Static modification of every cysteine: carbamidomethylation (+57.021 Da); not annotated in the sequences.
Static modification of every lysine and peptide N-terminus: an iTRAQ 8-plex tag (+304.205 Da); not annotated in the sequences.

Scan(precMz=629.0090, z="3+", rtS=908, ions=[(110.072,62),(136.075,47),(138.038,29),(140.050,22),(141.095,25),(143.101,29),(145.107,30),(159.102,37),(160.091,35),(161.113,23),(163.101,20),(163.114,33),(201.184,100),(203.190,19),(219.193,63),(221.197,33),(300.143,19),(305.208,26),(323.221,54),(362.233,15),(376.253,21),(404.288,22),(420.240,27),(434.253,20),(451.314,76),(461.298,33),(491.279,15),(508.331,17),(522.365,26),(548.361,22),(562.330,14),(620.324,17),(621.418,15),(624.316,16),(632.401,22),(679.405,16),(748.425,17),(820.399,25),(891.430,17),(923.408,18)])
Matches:
1. DASSEELEVVAK | 80%
2. another sequence or form | 20%
Ion assignments: 451.31 y1 | 420.24 b1 | 522.37 y2 | 923.41 b6 | 621.42 y3 | 491.28 b2

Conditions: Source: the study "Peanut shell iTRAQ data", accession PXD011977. Sample origin: Arachis hypogaea. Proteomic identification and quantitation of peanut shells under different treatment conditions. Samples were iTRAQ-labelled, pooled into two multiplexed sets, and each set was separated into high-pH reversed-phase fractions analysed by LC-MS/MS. Sample conditions: run type: fraction series; material: shell; extract: high-pH reversed-phase peptide fraction; itraq channels: mixed treatment conditions. Digestion enzyme: trypsin. The peptides were measured on TripleTOF 5600.